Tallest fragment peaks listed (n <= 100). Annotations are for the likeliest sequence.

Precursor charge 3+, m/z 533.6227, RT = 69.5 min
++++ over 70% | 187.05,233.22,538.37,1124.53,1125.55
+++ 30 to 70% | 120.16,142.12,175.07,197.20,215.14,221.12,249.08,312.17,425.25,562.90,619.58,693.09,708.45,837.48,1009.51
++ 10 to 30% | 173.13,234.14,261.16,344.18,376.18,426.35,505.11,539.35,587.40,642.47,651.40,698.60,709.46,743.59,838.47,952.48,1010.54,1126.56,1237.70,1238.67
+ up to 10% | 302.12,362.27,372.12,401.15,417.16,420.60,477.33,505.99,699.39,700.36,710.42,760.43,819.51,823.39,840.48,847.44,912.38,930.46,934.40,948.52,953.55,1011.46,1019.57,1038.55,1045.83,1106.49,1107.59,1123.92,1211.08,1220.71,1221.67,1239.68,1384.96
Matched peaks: 362.27 y4+, 840.48 y8+, 693.09 y14++, 215.14 b2+, 1237.70 b12+, 619.58 b12++, 698.60 b14++, 344.18 y4-H2O+, 823.39 y8-NH3+, 197.20 b2-H2O+, 187.05 a2+, 743.59 y15++ or y7+, 120.16 F immonium, 1238.67 b12+ iso1
Peptide call: ITVASSSLPPHFSAGK (confidence 0.90)
Molecular formula: C72H115N19O22
Share of listed intensity explained: 24%
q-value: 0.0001
Protein match: Myosin-IIIb (MYO3B, Q8WXR4)
Protein positions: 893-908
Protein's organism: Homo sapiens
Precursor neutral mass: 1597.846 Da

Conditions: Sample organism: Homo sapiens. The proteins were cleaved with trypsin. Instrument: Orbitrap Fusion; fragmentation: HCD. Expect fragment mass errors of up to 0.5 m/z.